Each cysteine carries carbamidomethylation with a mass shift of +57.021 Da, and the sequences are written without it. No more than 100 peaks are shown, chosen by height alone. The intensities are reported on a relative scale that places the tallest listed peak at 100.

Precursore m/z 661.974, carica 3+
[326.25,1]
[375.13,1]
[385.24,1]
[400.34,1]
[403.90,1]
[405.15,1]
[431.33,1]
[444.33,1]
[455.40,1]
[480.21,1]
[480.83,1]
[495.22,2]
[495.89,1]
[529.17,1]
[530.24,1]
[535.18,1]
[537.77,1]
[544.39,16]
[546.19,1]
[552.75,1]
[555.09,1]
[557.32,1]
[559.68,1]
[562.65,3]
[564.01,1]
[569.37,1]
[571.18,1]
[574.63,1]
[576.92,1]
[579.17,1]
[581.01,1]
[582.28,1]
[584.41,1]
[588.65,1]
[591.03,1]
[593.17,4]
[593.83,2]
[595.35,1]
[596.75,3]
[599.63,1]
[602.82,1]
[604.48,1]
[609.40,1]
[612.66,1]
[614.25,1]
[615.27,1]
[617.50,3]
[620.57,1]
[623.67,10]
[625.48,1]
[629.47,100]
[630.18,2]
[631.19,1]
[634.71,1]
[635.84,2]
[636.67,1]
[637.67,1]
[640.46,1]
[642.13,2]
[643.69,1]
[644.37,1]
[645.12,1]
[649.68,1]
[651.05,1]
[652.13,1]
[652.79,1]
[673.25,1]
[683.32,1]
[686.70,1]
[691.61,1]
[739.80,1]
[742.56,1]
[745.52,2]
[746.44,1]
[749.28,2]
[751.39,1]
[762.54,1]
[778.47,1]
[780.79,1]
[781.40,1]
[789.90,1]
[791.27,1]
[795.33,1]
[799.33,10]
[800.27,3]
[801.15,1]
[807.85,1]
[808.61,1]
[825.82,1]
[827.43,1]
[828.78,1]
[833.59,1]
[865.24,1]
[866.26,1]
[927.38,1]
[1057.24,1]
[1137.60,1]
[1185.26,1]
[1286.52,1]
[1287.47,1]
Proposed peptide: AERS[Phospho]RS[Phospho]PLQPTSEIPR 90%
Modifications: phosphorylation on S4 and phosphorylation on S6
Theoretical neutral mass: 1982.8976 Da
Share of listed intensity explained: 58%
Bond coverage: 1 of 15
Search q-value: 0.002
Protein: E3 ubiquitin-protein ligase RLIM (Rlim, Q9WTV7)
Protein's organism: Mus musculus
Explained peaks: 799.33 is y7, 562.65 is y14-H3PO4(3+), 544.39 is b9-H3PO4(2+), 629.47 is parent-H3PO4(3+)

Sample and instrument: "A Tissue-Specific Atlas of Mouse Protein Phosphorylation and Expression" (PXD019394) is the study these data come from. This one is from Mus musculus. Sample details: run type: fraction series; material: testis; extract: phosphopeptides, SCX-IMAC enrichment; fraction: 10. For digestion, trypsin was used. Spectra were acquired by CID fragmentation; the instrument was LTQ Orbitrap. Fragment m/z values are accurate only to about 0.5.